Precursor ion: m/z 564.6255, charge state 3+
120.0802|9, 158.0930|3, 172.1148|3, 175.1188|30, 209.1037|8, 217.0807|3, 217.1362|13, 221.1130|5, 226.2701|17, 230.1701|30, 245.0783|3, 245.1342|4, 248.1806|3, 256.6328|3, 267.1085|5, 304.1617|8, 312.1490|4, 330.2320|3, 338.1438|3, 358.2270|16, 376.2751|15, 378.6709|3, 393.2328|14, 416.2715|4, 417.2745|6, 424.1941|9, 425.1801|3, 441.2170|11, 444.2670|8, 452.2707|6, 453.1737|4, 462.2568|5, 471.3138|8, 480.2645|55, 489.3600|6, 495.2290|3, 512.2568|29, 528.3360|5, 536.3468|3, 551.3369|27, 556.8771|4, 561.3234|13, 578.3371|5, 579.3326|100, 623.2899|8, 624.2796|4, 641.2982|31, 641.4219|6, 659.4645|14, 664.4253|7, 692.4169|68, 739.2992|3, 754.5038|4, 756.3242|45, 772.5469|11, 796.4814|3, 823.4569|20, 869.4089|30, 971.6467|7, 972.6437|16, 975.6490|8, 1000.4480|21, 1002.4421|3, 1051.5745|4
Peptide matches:
1. [+229.1629]-YSVIMLDEAHER (confident, 99%)
Mods: a TMT 6/10/11-plex tag on the N-terminus
Formula: C71[13C]4H119N18[15N]O23S
Share of listed intensity explained: 75%
Bond coverage: 11 of 11
Taxon: Homo sapiens
Peak labels:
- y_1 +R, 175.1188
- y_2 +E, 304.1617
- y_3 +H, 441.2170
- y_3++, 221.1130
- y_4 +A, 512.2568
- y_4++, 256.6328
- y_5 +E, 641.2982
- y_6 +D, 756.3242
- y_6++, 378.6709
- y_7 +L, 869.4089
- y_8 +M, 1000.4480
- b_1 +[+229.1629]-Y, 393.2328
- b_2 +S, 480.2645
- b_3 +V, 579.3326
- b_4 +I, 692.4169
- b_5 +M, 823.4569
- b_7 +LD, 1051.5745
- y_1-NH3, 158.0930
- y_3-NH3, 424.1941
- y_4-NH3, 495.2290
- y_5-H2O, 623.2899
- y_5-H2O++, 312.1490
- y_6-NH3, 739.2992
- b_2-H2O, 462.2568
- b_3-H2O, 561.3234
- a_2, 452.2707
- a_3, 551.3369
- a_4, 664.4253
- internal AH, 209.1037
- internal DE-CO, 217.0807
- internal DE, 245.0783
- internal HE, 267.1085
- internal EAH, 338.1438
- internal DEAH, 453.1737
- cleaved tag, 230.1701

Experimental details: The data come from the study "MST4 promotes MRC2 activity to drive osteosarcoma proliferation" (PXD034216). The biological source of the sample is Homo sapiens. Digest: trypsin. Tandem mass spectra were obtained on Orbitrap Fusion by means of HCD fragmentation.